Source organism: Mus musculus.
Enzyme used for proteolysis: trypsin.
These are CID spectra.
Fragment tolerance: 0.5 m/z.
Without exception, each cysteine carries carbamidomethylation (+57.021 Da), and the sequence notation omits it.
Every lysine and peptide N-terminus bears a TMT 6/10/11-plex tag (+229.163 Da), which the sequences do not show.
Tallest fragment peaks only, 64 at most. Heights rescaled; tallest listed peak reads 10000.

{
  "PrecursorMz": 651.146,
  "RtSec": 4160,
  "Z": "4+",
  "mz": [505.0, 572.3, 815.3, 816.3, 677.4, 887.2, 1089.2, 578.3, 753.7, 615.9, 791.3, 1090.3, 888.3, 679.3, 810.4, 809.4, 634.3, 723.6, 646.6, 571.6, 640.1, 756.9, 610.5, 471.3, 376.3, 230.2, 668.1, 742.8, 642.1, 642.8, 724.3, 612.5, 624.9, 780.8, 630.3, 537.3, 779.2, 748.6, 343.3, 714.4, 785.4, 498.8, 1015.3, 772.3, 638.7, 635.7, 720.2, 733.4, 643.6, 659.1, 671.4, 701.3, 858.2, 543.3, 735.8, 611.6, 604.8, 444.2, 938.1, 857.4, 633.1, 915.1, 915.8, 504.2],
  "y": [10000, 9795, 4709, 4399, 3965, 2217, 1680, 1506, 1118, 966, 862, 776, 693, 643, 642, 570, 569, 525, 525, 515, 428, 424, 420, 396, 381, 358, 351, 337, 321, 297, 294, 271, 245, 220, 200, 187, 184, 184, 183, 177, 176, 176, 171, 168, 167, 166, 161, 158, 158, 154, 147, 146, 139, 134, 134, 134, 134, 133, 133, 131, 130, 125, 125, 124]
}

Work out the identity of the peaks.
y1 = 376.3; y6^2 = 578.3; y7^2 = 756.9; y7^3 = 505.0; y14^3 = 753.7; b6 = 887.2; b8 = 1089.2; y3 or b3 = 572.3; y12^3 or b12^3 = 677.4; b6+i = 888.3; b8+i = 1090.3

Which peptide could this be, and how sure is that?
- LTQSLDSDKPKEPVK	very high, 99%

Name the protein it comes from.
Ras association (RalGDS/AF-6) and pleckstrin homology domains 1 (Raph1, F2Z3U3), residues 38 to 52.

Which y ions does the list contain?
y1, y6, y7 and y14.

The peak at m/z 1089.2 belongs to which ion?
The m/z 1089.2 peak is b8, meaning the first 8 residues (LTQSLDSD), charge 1+.